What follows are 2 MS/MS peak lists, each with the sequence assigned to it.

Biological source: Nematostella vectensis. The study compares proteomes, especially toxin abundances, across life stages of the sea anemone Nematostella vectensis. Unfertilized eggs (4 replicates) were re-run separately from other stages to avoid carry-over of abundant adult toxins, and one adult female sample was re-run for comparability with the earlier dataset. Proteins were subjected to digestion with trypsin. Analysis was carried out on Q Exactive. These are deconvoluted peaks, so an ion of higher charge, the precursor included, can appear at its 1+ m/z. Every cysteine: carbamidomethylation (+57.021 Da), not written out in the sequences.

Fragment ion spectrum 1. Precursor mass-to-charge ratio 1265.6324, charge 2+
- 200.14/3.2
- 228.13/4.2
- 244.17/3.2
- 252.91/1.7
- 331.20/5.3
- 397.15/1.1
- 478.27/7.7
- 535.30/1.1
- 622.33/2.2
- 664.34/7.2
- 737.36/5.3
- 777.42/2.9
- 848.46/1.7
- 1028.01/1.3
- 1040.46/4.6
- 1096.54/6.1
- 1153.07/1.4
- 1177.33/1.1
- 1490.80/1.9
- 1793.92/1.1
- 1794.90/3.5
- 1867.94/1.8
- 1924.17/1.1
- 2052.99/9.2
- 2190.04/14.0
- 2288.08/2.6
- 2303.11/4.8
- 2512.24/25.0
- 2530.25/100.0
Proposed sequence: NIIHGSDSTDSANKEIALWFSPK (99%)
Backbone bonds with an ion: 13 of 22
Observed mass: 2529.250 Da
Fragment annotation:
244.17  y2+
331.20  y3+
664.34  y5+
777.42  y6+
848.46  y7+
1490.80  y13+
1793.92  y16+
2190.04  y20+
2303.11  y21+
228.13  b2+
478.27  b4+
535.30  b5+
622.33  b6+
737.36  b7+
1040.46  b10+
2052.99  b19+
200.14  a2+
2530.25  prec+
397.15  internal HGSD

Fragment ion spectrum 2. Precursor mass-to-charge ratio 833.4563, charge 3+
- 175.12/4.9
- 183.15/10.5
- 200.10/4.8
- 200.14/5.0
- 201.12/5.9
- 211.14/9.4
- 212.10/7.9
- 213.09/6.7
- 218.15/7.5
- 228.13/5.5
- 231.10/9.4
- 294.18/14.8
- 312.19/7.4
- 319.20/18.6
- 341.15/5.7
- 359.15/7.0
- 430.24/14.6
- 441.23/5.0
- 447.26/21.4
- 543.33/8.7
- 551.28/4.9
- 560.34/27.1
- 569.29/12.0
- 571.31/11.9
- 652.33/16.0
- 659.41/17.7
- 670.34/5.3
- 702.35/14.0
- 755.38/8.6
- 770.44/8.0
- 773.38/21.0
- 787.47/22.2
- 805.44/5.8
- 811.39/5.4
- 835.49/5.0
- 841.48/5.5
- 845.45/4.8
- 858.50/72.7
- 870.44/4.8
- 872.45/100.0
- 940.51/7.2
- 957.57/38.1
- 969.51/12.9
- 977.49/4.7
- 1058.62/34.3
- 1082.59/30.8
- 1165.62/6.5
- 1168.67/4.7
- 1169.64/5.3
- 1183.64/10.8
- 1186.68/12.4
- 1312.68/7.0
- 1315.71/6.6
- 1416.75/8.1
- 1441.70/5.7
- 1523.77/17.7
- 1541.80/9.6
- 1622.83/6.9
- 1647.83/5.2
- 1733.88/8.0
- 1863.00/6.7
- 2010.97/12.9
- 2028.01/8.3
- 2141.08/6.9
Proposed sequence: VAMKIDDVPITEQTVAQVLQTAK (99%)
Backbone bonds with an ion: 17 of 22
Observed mass: 2497.347 Da
Fragment annotation:
218.15  y2+
319.20  y3+
447.26  y4+
560.34  y5+
659.41  y6+
787.47  y7+
858.50  y8+
957.57  y9+
1058.62  y10+
1186.68  y11+
1315.71  y12+
1416.75  y13+
430.24  b4+
543.33  b5+
773.38  b7+
872.45  b8+
969.51  b9+
1082.59  b10+
1183.64  b11+
1312.68  b12+
1541.80  b14+
200.14  y2-H2O+
201.12  y2-NH3+
770.44  y7-NH3+
841.48  y8-NH3+
1168.67  y11-H2O+
1169.64  y11-NH3+
805.44  y15-NH3++
755.38  b7-H2O+
1165.62  b11-H2O+
1523.77  b14-H2O+
1622.83  b15-H2O+
183.15  internal PI-CO
200.10  internal AQ
211.14  internal PI
213.09  internal TE-H2O
228.13  internal QV
231.10  internal TE
294.18  internal PIT-H2O
312.19  internal PIT
341.15  internal TEQ-H2O
359.15  internal TEQ
441.23  internal PITE
569.29  internal PITEQ
670.34  internal PITEQT